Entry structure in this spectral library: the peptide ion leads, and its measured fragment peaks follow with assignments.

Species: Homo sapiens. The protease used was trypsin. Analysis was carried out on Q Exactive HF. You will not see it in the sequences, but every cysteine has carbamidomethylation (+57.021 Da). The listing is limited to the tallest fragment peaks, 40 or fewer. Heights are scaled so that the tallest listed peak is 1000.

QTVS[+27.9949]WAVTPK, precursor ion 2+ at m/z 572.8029
84.045:140 = imm. Q-NH3
84.081:282 = imm. K-NH3
86.097:313
101.071:177 = a1+
110.071:164
120.081:510
127.086:203
129.102:344 = y1-H2O+
130.086:121 = y1-NH3+
136.075:122
140.070:137
147.113:264 = y1+
155.081:173
159.091:239 = imm. W
184.108:145
185.092:172
212.103:206 = b2-H2O+
213.087:186 = b2-NH3+
226.155:198 = y2-H2O+
230.113:160 = b2+
244.165:1000 = y2+
266.150:103
270.108:514
291.166:132
294.144:113
341.181:284
345.213:439 = y3+
381.176:129
444.281:134 = y4+
515.318:369 = y5+
562.320:122
563.799:242 = parent-H2O++
567.253:158
663.366:319
683.308:158 = b6-H2O+
701.399:165 = y6+
776.450:322
782.381:126 = b7-H2O+
816.423:348 = y7+
915.489:156 = y8+
Confidence: 0.90